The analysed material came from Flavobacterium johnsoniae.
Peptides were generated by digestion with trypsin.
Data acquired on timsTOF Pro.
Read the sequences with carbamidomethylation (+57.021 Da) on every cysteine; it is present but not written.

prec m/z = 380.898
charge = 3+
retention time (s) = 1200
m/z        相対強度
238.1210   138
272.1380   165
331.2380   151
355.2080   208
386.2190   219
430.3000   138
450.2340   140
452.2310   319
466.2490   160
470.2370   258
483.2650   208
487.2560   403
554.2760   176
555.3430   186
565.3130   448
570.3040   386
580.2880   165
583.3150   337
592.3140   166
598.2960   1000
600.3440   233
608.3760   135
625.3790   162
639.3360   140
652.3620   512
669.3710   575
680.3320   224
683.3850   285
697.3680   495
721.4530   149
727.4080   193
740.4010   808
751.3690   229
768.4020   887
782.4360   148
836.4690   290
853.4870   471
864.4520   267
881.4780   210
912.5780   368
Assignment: LDRPTQVALK
Reliability: 80%
Other possibilities: LDRPTQVAIK (15%)
Annotation (best match): 331.24 y3 | 430.30 y4 | 583.32 b5 | 881.48 b8 | 565.31 b5-H2O | 864.45 b8-NH3 | 853.49 a8